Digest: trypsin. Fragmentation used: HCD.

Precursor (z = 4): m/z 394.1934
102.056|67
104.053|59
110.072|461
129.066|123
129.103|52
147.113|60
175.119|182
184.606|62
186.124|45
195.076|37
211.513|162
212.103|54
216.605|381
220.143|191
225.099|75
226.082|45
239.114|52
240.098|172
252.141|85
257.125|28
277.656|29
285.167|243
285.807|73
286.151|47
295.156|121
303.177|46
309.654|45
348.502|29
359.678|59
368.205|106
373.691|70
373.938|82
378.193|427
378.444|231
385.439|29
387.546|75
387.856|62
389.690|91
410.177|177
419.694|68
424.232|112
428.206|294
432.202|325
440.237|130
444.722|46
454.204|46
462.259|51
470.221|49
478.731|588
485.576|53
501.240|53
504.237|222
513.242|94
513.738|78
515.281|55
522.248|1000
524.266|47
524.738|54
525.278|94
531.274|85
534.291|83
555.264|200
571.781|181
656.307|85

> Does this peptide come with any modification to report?
Yes. Present: oxidation on M3.

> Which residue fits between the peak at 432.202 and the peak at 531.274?
The residue matching the gap of 99.072 is valine (V), residue mass 99.068.

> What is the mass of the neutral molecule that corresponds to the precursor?
1572.744 Da, from (m/z − 1.00728) × 4.

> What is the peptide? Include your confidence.
RQM(+15.99)VSTHEERER
Match probability: 99%
Next best: nothing close

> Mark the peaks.
175.12 y1, 295.16 y4²⁺, 359.68 y5²⁺, 428.21 y6²⁺, 285.81 y6³⁺, 478.73 y7²⁺, 522.25 y8²⁺, 348.50 y8³⁺, 571.78 y9²⁺, 285.17 b2, 432.20 b3, 216.61 b3²⁺, 531.27 b4, 309.65 b5²⁺, 286.15 y2-H2O, 419.69 y6-NH3²⁺, 470.22 y7-NH3²⁺, 513.24 y8-H2O²⁺, 513.74 y8-NH3²⁺, 368.21 b3-CH4SO, 378.19 prec-CH4SO⁴⁺, 389.69 prec-H2O⁴⁺, 239.11 internal TH, 102.06 E immonium, 104.05 M immonium, 110.07 H immonium, 378.44 prec-CH4SO⁴⁺ iso1

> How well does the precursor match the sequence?
m/z (calc) = 394.1929; error = +1.1 ppm.

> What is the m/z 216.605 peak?
At m/z 216.605 the ion is b3²⁺, which denotes the first 3 residues (RQM), charge 2+.